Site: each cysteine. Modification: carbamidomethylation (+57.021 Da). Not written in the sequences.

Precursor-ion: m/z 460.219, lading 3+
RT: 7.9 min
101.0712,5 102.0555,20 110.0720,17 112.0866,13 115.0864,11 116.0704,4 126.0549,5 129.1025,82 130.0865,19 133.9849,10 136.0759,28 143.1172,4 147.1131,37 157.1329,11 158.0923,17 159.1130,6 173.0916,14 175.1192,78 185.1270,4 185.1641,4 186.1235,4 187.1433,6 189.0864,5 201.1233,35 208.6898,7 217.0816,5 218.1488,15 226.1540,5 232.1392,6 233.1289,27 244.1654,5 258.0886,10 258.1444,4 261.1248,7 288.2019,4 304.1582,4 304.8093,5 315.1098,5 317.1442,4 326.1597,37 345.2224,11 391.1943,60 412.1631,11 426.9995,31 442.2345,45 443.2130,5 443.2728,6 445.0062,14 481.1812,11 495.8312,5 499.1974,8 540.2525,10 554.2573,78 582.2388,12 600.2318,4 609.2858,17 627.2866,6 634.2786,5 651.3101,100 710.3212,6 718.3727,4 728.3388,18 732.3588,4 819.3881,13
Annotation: 175.1192 -> y1, 304.1582 -> y2, 391.1943 -> y3, 554.2573 -> y4, 651.3101 -> y5, 326.1597 -> y5²⁺, 226.1540 -> b2, 540.2525 -> b5, 627.2866 -> b6, 728.3388 -> b7, 158.0923 -> y1-NH3, 634.2786 -> y5-NH3, 609.2858 -> b6-H2O, 710.3212 -> b7-H2O, 189.0864 -> internal ST, 217.0816 -> internal SE, 233.1289 -> internal PY-CO, 258.0886 -> internal PC, 261.1248 -> internal PY, 315.1098 -> internal PCG, 412.1631 -> internal PPCG, 499.1974 -> internal PPCGS, 102.0555 -> immonium E, 112.0866 -> immonium R-NH3, 136.0759 -> immonium Y
Best match: KPPCGSTPYSER
ID confidence: confident, 99%
Next best: none found
Modified residues: only the fixed ones; Explained intensity: 54%; Bond coverage: 8 of 11; From protein: Zinc finger protein 185 (ZNF185, O15231); Protein's organism: Homo sapiens; Observed mass: 1377.635 Da

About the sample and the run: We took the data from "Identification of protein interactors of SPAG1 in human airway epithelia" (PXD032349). Sample source (organism): Homo sapiens. Digestion enzyme: trypsin. Instrument used: Q Exactive HF. Fragmentation used: HCD.